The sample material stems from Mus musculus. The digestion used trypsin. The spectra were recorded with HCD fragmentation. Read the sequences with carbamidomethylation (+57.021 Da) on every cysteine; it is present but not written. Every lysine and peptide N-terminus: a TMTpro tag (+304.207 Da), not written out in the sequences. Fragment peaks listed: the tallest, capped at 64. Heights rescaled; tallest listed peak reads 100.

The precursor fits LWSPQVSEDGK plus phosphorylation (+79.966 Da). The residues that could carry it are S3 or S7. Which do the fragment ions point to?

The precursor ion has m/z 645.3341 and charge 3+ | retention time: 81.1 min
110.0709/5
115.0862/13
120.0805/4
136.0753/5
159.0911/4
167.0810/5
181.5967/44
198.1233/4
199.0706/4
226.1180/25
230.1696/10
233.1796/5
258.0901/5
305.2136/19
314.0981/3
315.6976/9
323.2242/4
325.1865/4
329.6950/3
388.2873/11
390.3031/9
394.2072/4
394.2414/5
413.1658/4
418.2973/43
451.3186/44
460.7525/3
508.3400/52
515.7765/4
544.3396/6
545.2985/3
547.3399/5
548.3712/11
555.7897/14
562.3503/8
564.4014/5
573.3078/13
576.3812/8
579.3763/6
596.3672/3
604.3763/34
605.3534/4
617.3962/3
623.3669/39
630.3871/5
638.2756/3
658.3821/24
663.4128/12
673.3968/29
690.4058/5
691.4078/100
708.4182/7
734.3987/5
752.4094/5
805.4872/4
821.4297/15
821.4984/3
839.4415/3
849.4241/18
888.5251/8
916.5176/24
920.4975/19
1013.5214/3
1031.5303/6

The ions b(3) at 691.4078 and b(5) at 916.5176 fit S7 and not S3. The modification resides on S7; written in full, LWSPQVS(ph)EDGK.

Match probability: 0.99
Ions assigned: y(1) (451.32), y(2) (508.34), y(3) (623.37), y(4) (752.41), b(1) (418.30), b(2) (604.38), b(3) (691.41), b(5) (916.52), y(3)-18 (605.35), y(4)-18 (734.40), y(5)-98 (821.43), y(6)-98 (920.50), y(6)-98(2+) (460.75), y(8)-98(2+) (573.31), b(3)-18 (673.40), a(1) (390.30), a(2) (576.38), a(3) (663.41), a(5) (888.53), int(PQ-28) (198.12), int(PQ) (226.12), int(PQV) (325.19), imm. W (159.09), whole tag (305.21)